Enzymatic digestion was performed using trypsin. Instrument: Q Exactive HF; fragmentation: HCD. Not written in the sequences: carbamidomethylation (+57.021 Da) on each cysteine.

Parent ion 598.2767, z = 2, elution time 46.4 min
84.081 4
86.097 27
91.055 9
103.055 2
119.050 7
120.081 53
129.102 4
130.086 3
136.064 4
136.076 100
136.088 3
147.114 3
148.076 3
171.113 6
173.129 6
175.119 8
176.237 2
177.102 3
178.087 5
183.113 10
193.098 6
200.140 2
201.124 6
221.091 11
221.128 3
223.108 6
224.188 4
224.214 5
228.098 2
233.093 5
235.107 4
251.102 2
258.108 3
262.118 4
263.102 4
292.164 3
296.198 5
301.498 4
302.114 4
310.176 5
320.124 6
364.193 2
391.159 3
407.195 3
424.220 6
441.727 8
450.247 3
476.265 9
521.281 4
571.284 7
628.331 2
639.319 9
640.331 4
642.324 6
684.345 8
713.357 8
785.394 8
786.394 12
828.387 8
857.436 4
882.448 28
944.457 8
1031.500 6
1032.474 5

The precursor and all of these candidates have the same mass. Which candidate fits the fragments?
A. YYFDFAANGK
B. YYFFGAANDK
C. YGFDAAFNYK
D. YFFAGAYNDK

Answer C: YGFDAAFNYK. Matched ions (b and y): 2 for A, 2 for B, 9 for C and 2 for D.

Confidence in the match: 0.99
Fragment annotation: 147.11: y1, 310.18: y2, 424.22: y3, 571.28: y4, 642.32: y5, 713.36: y6, 828.39: y7, 1032.47: y9, 221.09: b2, 129.10: y1-H2O, 130.09: y1-NH3, 292.16: y2-H2O, 407.20: y3-NH3, 193.10: a2, 235.11: internal FD-CO, 258.11: internal DAA, 262.12: internal FN, 263.10: internal FD, 320.12: internal GFD, 391.16: internal GFDA, 84.08: imm(K-NH3), 120.08: imm(F), 136.08: imm(Y)